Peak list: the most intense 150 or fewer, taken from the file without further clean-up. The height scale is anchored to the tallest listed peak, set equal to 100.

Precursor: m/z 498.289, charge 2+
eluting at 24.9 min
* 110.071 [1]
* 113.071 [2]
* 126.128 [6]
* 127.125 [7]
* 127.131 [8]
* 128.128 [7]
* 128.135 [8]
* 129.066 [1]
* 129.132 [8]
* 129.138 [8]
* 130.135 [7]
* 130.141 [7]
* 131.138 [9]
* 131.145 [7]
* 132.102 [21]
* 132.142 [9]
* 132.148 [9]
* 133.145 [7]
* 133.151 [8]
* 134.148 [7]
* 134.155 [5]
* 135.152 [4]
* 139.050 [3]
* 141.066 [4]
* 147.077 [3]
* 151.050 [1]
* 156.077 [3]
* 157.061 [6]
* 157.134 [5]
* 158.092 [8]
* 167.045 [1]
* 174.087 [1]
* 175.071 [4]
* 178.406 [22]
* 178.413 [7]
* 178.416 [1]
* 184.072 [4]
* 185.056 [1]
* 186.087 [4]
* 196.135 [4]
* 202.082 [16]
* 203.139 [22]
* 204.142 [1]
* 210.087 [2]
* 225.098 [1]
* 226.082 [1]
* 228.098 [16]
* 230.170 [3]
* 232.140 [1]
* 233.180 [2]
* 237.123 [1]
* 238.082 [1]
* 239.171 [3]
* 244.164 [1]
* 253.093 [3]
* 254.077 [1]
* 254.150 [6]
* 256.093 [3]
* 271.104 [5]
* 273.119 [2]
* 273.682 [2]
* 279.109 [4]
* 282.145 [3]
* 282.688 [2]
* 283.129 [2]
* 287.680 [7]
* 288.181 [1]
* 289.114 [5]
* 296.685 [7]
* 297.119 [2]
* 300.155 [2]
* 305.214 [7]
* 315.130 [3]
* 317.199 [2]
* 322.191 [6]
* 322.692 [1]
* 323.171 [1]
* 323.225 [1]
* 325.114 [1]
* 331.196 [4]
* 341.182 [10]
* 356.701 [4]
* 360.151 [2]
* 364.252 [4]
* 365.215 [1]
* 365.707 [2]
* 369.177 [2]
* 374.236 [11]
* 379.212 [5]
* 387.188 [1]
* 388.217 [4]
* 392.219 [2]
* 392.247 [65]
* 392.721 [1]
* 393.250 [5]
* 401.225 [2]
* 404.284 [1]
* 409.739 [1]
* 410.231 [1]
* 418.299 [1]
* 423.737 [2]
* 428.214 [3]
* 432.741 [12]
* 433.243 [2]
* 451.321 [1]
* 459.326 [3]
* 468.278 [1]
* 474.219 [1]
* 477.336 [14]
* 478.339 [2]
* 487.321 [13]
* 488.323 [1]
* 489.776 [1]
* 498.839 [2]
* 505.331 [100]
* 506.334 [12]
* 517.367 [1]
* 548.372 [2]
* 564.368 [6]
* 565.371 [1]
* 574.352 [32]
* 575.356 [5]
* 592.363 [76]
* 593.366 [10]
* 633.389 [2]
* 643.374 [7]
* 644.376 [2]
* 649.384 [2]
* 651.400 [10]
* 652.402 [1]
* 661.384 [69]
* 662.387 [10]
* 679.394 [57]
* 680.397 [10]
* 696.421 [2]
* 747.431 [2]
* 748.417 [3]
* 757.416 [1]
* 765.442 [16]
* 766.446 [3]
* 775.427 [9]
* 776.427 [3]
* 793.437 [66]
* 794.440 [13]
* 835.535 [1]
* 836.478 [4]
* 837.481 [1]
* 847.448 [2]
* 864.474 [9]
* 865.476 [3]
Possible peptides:
#1 (tmtpro)-SISSNAL [0.98]
Calculated mass: 994.5620 Da; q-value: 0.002; Measured neutral mass: 994.563 Da
Peaks accounted for: 126.128 -> reporter ion, 127.125 -> reporter ion, 127.131 -> reporter ion, 128.128 -> reporter ion, 128.135 -> reporter ion, 129.132 -> reporter ion, 129.138 -> reporter ion, 130.135 -> reporter ion, 130.141 -> reporter ion, 131.138 -> reporter ion, 131.145 -> reporter ion, 132.142 -> reporter ion, 132.148 -> reporter ion, 133.145 -> reporter ion, 133.151 -> reporter ion, 134.148 -> reporter ion, 134.155 -> reporter ion, 135.152 -> reporter ion, 147.077 -> int(SS-CO), 157.061 -> int(SS-H2O), 158.092 -> int(NA-CO), 174.087 -> int(SN-CO), 175.071 -> int(SS), 184.072 -> int(SN-H2O), 186.087 -> int(NA), 202.082 -> int(SN), 203.139 -> y2, 204.142 -> y2 13C, 271.104 -> int(SSN-H2O), 273.119 -> int(SNA), 289.114 -> int(SSN), 300.155 -> y3-NH3, 305.214 -> whole tag, 360.151 -> int(SSNA), 364.252 -> a1, 387.188 -> y4-NH3, 392.247 -> b1, 393.250 -> b1 13C, 474.219 -> y5-NH3, 477.336 -> a2, 478.339 -> a2 13C, 487.321 -> b2-H2O, 488.323 -> b2-H2O 13C, 489.776 -> parent-NH3(2+), 505.331 -> b2, 506.334 -> b2 13C, 564.368 -> a3, 565.371 -> a3 13C, 574.352 -> b3-H2O, 575.356 -> b3-H2O 13C, 592.363 -> b3, 593.366 -> b3 13C, 651.400 -> a4, 652.402 -> a4 13C, 661.384 -> b4-H2O, 662.387 -> b4-H2O 13C, 679.394 -> b4, 680.397 -> b4 13C, 765.442 -> a5, 766.446 -> a5 13C, 775.427 -> b5-H2O, 776.427 -> b5-H2O 13C, 793.437 -> b5, 794.440 -> b5 13C, 836.478 -> a6, 837.481 -> a6 13C, 847.448 -> b6-NH3, 864.474 -> b6, 865.476 -> b6 13C

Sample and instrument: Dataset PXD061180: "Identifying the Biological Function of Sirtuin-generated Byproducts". The sample under study is from Homo sapiens. Sample details: strain: HCT116; material: cell lysate; extract: soluble fraction after 48-58 °C heat gradient; multiplexed treatments: water control, O-acetyl-ADP-ribose, ADP-ribose, nicotinamide, NAD, AMP (1 mM each). Digestion enzyme: trypsin. Note that the data were acquired on Orbitrap Fusion Lumos with HCD fragmentation.